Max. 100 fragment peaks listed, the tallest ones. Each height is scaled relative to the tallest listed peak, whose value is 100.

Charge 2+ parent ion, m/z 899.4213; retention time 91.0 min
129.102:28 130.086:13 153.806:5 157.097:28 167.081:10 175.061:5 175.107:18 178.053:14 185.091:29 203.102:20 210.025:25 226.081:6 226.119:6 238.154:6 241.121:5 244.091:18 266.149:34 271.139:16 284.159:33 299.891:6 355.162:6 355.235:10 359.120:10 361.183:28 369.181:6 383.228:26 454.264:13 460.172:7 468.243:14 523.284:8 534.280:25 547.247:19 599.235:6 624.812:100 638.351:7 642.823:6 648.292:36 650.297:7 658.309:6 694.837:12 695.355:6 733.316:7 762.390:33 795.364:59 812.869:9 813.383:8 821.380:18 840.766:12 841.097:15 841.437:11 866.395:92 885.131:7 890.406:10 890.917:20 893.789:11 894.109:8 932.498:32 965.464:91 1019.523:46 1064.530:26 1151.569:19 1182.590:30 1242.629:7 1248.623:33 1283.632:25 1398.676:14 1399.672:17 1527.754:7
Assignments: 1019.52 y9, 762.39 y6, 932.50 y8, 1182.59 y10, 129.10 a2, 157.10 b2, 534.28 y4, 1283.63 y11, 890.92 parent-NH3 2+, 821.38 y14 2+, 1399.67 y12 13C, 271.14 b3, 1398.68 y12, 130.09 y1-NH3, 359.12 internal NED, 812.87 y14-NH3 2+, 599.24 b6-NH3
Best hit: GVNEDTYSGILDC[+57.0215]ARK
Confidence: probable, 90%
Observed mass: 1796.828 Da
Stretches of unproven order: G1-V2, G9-I10, L11-D12, C13-K16

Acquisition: The study covers Homo sapiens and Mus musculus. The sample was digested using trypsin. MS/MS acquired on Q Exactive.